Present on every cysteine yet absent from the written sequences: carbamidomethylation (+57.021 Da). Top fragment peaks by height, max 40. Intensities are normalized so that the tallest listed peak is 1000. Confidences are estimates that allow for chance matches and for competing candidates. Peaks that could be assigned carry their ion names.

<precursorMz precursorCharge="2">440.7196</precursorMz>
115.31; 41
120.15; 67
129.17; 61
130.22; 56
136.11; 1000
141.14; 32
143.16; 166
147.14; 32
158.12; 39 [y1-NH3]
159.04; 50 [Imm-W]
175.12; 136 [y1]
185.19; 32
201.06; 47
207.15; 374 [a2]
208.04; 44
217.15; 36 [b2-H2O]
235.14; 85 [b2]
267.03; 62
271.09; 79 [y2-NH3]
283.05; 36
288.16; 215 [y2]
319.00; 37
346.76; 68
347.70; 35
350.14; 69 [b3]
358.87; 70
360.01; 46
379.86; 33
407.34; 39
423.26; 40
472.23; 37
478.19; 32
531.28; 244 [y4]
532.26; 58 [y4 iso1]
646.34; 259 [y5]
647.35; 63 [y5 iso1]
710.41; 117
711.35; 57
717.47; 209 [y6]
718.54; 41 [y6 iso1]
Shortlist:
1. YADGWLR, probability 99%
Formula: C41H57N11O11; Monoisotopic mass: 879.4239 Da; Precursor error: +0.8 ppm; Cleavages seen: 5 of 6; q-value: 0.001; Residues whose order the peaks leave open: G4-W5

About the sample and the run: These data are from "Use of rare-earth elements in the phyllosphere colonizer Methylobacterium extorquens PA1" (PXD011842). Source organism: Methylorubrum extorquens PA1. Sample details: strain: PA1; material: bacterial cells. The proteins were cleaved with trypsin. The peptide ions were fragmented by HCD; the mass spectrometer was Orbitrap Fusion. Low-resolution MS/MS; allow 0.5 m/z on fragment masses.